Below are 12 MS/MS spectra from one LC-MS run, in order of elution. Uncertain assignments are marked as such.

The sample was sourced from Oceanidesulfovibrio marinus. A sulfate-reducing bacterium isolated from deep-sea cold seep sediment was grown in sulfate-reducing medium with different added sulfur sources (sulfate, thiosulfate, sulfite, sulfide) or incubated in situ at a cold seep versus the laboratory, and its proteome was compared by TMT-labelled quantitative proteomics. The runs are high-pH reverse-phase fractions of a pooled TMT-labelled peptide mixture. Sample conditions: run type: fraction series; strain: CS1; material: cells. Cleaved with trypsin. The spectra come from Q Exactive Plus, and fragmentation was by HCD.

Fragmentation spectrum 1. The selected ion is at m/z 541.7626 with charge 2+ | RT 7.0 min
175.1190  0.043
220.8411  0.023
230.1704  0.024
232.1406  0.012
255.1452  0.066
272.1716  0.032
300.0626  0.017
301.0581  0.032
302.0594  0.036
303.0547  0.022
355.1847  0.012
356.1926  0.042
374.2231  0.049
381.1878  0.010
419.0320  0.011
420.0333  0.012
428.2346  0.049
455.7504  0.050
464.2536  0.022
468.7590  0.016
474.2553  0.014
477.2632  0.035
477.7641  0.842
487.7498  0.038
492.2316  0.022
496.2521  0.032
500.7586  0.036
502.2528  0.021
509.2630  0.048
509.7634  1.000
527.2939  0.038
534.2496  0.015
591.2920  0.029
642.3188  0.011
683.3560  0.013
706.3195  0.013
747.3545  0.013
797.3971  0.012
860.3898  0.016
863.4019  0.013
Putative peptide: [TMT6plex]-M[Oxidation]DGFDPR [about even]
Observed mass: 1081.511 Da
Marked peaks:
y1 175.1190
tag ion 230.1704
y2-NH3 255.1452
y2 272.1716
b2-CH4SO 428.2346
b2 492.2316
precursor-CH4SO^2 509.7634
y5 591.2920
y6 706.3195
b5-CH4SO 747.3545

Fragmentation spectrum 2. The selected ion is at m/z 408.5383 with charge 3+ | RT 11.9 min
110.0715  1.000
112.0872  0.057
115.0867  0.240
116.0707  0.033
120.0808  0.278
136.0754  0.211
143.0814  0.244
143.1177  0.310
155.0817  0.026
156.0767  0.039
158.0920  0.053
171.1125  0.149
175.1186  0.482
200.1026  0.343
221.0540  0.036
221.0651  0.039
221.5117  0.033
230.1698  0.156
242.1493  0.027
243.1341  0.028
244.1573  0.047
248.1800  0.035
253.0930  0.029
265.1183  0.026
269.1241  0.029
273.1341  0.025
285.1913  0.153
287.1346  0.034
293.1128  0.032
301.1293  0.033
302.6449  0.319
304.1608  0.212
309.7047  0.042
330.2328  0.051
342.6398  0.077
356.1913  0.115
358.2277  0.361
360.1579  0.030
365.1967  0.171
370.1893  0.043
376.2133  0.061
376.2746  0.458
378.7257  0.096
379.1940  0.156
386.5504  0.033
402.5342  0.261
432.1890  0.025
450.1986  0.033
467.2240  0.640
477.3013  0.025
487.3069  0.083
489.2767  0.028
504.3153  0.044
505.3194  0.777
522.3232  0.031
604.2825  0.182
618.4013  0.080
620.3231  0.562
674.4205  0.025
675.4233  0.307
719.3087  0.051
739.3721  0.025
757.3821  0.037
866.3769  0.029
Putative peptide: [TMT6plex]-QFDHYER [almost certain]
Observed mass: 1222.593 Da
Marked peaks:
imm H 110.0715
imm R-NH3 112.0872
imm F 120.0808
imm Y 136.0754
y1-NH3 158.0920
y1 175.1186
tag ion 230.1698
int DH 253.0930
int YE-CO 265.1183
int HY-CO 273.1341
y2-NH3 287.1346
int YE 293.1128
int HY 301.1293
y4^2 302.6449
y2 304.1608
a1 330.2328
b1 358.2277
y5^2 360.1579
b4-H2O^2 370.1893
b4^2 379.1940
precursor-H2O^3 402.5342
y3-NH3 450.1986
y3 467.2240
a2 477.3013
y4 604.2825
b3 620.3231
y5 719.3087
b4-H2O 739.3721
b4 757.3821
y6 866.3769

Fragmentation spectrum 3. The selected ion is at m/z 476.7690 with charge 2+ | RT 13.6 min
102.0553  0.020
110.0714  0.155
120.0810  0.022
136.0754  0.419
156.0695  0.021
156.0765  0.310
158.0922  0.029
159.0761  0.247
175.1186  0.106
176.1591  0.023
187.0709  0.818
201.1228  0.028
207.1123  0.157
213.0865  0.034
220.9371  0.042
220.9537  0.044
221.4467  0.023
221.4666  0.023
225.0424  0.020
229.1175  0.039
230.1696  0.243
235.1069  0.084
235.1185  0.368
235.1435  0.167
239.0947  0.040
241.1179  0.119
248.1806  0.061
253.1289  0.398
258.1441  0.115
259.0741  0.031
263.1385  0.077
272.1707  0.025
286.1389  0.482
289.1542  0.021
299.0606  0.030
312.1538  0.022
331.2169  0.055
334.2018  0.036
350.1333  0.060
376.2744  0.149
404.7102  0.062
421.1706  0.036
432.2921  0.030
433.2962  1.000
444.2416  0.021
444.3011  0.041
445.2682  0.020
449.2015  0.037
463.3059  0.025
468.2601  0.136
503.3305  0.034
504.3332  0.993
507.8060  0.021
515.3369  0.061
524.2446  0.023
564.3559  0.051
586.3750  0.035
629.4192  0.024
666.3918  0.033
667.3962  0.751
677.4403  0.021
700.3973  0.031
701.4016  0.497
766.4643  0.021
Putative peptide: DAVYAGK[TMT6plex] [highly likely]
Observed mass: 951.523 Da
Marked peaks:
imm Y 136.0754
a2 159.0761
b2 187.0709
int YA-CO 207.1123
tag ion 230.1696
int YA 235.1069
int VY-CO 235.1435
a3 258.1441
int VY 263.1385
b3 286.1389
y4^2 334.2018
y1 376.2744
y2 433.2962
b4 449.2015
y3 504.3332
y4 667.3962
y5 766.4643

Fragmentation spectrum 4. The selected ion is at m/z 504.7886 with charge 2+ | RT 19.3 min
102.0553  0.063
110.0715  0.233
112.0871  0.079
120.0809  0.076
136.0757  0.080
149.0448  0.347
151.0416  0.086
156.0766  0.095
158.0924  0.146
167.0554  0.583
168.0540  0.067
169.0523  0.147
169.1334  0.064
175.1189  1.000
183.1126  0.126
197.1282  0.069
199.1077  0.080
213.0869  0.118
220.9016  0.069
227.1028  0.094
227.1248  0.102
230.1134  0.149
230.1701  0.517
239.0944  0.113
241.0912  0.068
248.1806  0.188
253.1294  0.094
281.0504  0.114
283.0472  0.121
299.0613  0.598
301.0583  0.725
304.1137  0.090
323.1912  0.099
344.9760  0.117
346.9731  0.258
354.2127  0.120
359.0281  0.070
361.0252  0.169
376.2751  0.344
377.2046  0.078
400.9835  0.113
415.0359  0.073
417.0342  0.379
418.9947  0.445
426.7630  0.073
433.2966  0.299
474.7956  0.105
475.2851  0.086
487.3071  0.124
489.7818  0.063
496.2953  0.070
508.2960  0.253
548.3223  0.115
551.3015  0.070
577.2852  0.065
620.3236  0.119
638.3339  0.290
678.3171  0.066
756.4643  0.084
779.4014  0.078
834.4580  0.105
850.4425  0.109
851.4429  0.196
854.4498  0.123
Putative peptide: [TMT6plex]-SSFSPVR [highly likely]
Observed mass: 1007.563 Da
Marked peaks:
imm R-NH3 112.0871
imm F 120.0809
y1-NH3 158.0924
y1 175.1189
tag ion 230.1701
y3-NH3 354.2127
b3 551.3015
b4-H2O 620.3236
b4 638.3339
b6 834.4580

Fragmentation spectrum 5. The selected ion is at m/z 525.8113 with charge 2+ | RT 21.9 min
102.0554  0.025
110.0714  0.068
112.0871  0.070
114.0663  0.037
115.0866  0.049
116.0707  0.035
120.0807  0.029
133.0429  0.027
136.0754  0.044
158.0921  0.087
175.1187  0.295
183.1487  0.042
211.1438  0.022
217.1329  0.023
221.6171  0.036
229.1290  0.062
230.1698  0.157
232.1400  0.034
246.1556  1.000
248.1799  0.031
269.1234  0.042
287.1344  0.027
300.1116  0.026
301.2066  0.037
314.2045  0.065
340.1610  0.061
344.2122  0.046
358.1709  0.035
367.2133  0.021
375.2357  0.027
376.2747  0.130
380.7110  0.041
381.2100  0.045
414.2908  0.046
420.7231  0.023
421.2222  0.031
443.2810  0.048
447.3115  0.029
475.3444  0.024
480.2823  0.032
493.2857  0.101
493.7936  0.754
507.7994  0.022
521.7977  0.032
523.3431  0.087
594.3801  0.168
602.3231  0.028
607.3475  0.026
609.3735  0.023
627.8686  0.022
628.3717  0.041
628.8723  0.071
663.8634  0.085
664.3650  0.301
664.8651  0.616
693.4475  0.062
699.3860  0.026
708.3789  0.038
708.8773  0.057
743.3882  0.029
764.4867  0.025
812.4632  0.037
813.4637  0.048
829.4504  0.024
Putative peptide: AGGTAVAFK[TMT6plex] [highly likely]
Observed mass: 1049.608 Da
Marked peaks:
imm F 120.0807
a3 158.0921
tag ion 230.1698
b4-H2O 269.1234
b4 287.1344
b5-H2O 340.1610
b5 358.1709
y1 376.2747
y2 523.3431
y3 594.3801
y4 693.4475
y5 764.4867

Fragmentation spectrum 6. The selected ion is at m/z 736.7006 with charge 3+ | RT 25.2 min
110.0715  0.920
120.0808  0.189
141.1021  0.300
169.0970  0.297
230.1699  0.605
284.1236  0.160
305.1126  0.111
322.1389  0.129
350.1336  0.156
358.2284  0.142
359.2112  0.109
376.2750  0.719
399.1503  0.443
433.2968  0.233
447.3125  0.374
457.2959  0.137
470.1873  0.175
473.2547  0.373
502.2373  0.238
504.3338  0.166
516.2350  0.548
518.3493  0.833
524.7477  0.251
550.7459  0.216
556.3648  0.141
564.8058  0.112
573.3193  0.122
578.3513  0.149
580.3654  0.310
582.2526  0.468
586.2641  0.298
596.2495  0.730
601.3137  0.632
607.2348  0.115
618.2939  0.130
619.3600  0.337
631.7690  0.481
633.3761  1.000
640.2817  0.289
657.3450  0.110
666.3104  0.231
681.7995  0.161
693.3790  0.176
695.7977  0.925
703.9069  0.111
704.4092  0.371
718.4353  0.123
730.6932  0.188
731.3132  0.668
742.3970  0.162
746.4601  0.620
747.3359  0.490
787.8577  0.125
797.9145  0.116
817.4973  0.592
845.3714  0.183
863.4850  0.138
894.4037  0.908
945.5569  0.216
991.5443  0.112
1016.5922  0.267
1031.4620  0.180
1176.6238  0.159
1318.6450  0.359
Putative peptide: [TMT6plex]-DGSEEFHC[Carbamidomethyl]AQAIDAAK[TMT6plex] selected as M+1 [almost certain]
Observed mass: 2207.080 Da (M+1 peak)
Marked peaks:
imm H 110.0715
imm F 120.0808
tag ion 230.1699
y1 376.2750
y2 447.3125
b7^2 516.2350
y3 518.3493
b8^2 596.2495
b4 618.2939
b9^2 631.7690
y4 633.3761
y10^2 657.3450
b10^2 695.7977
precursor-NH3^3 730.6932
b11^2 731.3132
y5 746.4601
b5 747.3359
b12^2 787.8577
y6 817.4973
b13^2 845.3714
b6 894.4037
y7 945.5569
y8 1016.5922
b7 1031.4620
y9 1176.6238

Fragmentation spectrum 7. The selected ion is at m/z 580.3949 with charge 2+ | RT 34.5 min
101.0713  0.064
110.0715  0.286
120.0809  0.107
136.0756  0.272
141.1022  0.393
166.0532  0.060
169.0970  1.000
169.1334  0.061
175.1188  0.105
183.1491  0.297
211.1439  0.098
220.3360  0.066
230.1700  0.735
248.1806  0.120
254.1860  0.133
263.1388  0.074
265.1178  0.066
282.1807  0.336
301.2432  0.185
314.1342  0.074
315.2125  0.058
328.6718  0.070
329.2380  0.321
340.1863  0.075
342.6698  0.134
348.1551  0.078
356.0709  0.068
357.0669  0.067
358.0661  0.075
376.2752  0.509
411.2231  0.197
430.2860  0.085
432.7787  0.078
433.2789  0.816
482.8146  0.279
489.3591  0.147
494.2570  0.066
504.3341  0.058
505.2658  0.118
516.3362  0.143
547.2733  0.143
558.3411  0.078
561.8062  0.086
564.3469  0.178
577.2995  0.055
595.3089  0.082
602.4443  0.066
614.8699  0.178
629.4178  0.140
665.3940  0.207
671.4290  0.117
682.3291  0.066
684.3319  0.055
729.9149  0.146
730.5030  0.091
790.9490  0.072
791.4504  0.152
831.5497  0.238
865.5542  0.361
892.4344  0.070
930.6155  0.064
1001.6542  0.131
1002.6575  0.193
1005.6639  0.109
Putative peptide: [TMT6plex]-VTGAILK[TMT6plex] [highly likely]
Observed mass: 1158.775 Da
Marked peaks:
tag ion 230.1700
a1 301.2432
b1 329.2380
y1 376.2752
b2 430.2860
y2 489.3591
b4 558.3411
y3 602.4443
b5 671.4290
y5 730.5030
y6 831.5497

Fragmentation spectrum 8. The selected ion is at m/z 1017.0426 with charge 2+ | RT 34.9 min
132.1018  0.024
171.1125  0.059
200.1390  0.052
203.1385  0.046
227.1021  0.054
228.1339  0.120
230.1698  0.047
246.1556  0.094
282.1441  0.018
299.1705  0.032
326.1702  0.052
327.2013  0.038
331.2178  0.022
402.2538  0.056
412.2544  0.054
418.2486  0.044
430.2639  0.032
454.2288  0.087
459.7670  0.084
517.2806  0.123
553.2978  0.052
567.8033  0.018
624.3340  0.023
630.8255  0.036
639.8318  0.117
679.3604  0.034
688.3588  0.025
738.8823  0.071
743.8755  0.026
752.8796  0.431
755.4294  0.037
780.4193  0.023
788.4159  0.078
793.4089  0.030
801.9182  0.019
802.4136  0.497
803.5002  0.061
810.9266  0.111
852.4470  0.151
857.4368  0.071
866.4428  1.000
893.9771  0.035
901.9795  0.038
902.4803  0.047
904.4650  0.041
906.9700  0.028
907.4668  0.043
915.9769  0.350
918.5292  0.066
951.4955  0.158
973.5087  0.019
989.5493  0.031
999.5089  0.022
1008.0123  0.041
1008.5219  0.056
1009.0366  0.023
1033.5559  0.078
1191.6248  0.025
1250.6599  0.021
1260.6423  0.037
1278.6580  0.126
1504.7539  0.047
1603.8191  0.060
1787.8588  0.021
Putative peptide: [TMT6plex]-TK[TMT6plex]DDDTGSPEVQVAL [almost certain]
Observed mass: 2032.071 Da
Marked peaks:
y1 132.1018
int VA 171.1125
int VQ-CO 200.1390
y2 203.1385
int PE 227.1021
int VQ 228.1339
tag ion 230.1698
int QVA 299.1705
int PEV 326.1702
int VQV 327.2013
b1 331.2178
y4-H2O 412.2544
y4 430.2639
int PEVQ 454.2288
int PEVQV 553.2978
int PEVQVA 624.3340
b8-H2O^2 630.8255
b8^2 639.8318
b9^2 688.3588
b10-H2O^2 743.8755
b10^2 752.8796
y7 755.4294
b11-H2O^2 793.4089
b11^2 802.4136
b3 803.5002
b12-H2O^2 857.4368
b12^2 866.4428
b13-H2O^2 906.9700
b13-NH3^2 907.4668
b13^2 915.9769
b4 918.5292
b14^2 951.4955
precursor-NH3^2 1008.5219
b5 1033.5559
b7 1191.6248
a8 1250.6599
b8-H2O 1260.6423
b8 1278.6580
b10 1504.7539
b11 1603.8191

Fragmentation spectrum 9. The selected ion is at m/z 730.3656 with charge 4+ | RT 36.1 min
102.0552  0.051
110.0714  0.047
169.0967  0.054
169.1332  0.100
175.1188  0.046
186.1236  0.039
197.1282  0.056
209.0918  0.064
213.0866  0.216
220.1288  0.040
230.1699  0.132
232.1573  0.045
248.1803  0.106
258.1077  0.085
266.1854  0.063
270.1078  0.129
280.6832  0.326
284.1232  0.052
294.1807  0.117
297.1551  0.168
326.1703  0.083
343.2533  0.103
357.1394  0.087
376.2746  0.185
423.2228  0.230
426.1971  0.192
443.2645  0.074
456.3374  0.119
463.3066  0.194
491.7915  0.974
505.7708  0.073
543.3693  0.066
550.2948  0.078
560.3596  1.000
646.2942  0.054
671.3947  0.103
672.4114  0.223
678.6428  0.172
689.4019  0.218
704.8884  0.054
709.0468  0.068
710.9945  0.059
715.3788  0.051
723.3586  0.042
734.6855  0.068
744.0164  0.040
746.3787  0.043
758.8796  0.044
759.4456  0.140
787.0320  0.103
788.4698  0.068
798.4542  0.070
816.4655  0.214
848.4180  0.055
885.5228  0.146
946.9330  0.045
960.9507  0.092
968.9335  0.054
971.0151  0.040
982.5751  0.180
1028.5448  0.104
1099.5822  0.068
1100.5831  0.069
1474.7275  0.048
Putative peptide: [TMT6plex]-ILSESGPDASTDAPAQEPPVEPSK[TMT6plex] + a calcium ion in place of two protons (+37.947 Da) (site open) [highly likely]
Observed mass: 2917.433 Da
Marked peaks:
imm E 102.0552
int AP 169.0967
int PV-CO 169.1332
int PV 197.1282
int PD 213.0866
tag ion 230.1699
y2^2 232.1573
int GPD 270.1078
y3^2 280.6832
int PDA 284.1232
int PPV 294.1807
int PAQ 297.1551
int PVE 326.1703
b1 343.2533
int SGPD 357.1394
y1 376.2746
int PPVE 423.2228
y6^2 443.2645
b2 456.3374
y2 463.3066
y7^2 491.7915
b3 543.3693
y3 560.3596
y4-H2O 671.3947
b4 672.4114
y4 689.4019
y11^2 723.3586
y12^2 758.8796
b5 759.4456
y5 788.4698
b6-H2O 798.4542
b6 816.4655
y6 885.5228
y7 982.5751
b8 1028.5448
b9 1099.5822
b9 M+1 1100.5831

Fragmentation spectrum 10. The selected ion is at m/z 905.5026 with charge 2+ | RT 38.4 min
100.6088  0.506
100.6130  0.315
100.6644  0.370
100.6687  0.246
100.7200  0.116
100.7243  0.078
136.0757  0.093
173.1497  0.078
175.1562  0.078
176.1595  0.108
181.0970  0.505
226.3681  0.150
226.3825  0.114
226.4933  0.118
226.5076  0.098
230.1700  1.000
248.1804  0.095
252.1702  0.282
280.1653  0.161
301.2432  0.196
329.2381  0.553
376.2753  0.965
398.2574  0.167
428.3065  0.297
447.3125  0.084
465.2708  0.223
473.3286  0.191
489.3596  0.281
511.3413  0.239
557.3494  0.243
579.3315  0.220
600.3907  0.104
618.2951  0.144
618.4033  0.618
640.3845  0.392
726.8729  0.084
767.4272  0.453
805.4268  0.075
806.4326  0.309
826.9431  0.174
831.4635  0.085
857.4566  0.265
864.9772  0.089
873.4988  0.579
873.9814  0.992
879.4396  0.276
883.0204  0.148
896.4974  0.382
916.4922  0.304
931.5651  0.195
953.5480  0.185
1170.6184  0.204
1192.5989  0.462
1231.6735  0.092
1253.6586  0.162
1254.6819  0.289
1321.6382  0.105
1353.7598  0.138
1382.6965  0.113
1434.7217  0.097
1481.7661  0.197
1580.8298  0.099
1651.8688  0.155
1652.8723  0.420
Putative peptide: [TMT6plex]-VVEGQDVVDEIK[TMT6plex] and a sodium ion in place of a proton (+21.982 Da), position not fixed by the fragments [highly likely]
Observed mass: 1808.991 Da
Marked peaks:
tag ion 230.1700
a1 301.2432
b1 329.2381
y1 376.2753
b2 428.3065
y2 489.3596
b3 557.3494
y3-H2O 600.3907
y3 618.4033
b6 857.4566
precursor-H2O^2 896.4974
y6 953.5480
b9 1192.5989
y9 1253.6586
b10 1321.6382
y10 1382.6965
b11 1434.7217
y11 1481.7661

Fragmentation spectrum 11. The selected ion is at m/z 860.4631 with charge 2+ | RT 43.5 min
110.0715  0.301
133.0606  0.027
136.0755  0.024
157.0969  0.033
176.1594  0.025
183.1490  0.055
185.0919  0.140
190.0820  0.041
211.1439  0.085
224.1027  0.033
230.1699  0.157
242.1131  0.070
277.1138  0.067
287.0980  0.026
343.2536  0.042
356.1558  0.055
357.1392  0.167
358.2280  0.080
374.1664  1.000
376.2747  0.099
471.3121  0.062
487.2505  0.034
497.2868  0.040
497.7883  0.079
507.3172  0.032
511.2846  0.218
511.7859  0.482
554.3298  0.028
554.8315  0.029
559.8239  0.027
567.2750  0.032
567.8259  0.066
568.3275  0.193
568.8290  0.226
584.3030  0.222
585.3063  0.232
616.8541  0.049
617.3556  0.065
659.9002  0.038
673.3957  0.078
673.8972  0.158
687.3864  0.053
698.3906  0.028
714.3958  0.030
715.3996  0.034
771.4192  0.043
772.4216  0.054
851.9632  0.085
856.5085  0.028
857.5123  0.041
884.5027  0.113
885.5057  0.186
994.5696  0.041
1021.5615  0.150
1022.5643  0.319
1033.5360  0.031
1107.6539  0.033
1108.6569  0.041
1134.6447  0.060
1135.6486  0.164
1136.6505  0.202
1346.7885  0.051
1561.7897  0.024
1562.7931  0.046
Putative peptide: [TMT6plex]-QITDLMD[Dehydrated]GAGMK[TMT6plex] [less likely]
Observed mass: 1718.912 Da
Marked peaks:
tag ion 230.1699
b1 358.2280
y1 376.2747
b2 471.3121
y2 507.3172
b4 687.3864
y8 1033.5360

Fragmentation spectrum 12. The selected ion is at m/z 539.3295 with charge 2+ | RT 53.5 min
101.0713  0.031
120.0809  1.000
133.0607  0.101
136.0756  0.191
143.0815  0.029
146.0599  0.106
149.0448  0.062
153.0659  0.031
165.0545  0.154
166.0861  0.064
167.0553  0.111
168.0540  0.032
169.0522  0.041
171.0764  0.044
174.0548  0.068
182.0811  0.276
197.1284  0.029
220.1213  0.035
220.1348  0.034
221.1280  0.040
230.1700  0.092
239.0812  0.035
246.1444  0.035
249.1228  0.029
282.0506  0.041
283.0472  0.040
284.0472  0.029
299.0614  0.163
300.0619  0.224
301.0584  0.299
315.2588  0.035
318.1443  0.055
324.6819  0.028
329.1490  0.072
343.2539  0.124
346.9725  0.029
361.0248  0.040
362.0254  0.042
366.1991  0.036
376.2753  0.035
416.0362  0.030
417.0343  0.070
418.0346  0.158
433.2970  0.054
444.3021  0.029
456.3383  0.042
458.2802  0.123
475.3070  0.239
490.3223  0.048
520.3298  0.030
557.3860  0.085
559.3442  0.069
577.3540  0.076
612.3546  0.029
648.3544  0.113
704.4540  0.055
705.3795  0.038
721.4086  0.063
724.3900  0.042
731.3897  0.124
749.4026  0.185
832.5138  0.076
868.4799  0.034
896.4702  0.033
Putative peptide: [TMT6plex]-IITFQLN [more likely than not]
Observed mass: 1076.644 Da
Marked peaks:
imm Q 101.0713
imm F 120.0809
y1 133.0607
tag ion 230.1700
y2 246.1444
a1 315.2588
b1 343.2539
b2 456.3383
b3 557.3860
b4 704.4540
b5 832.5138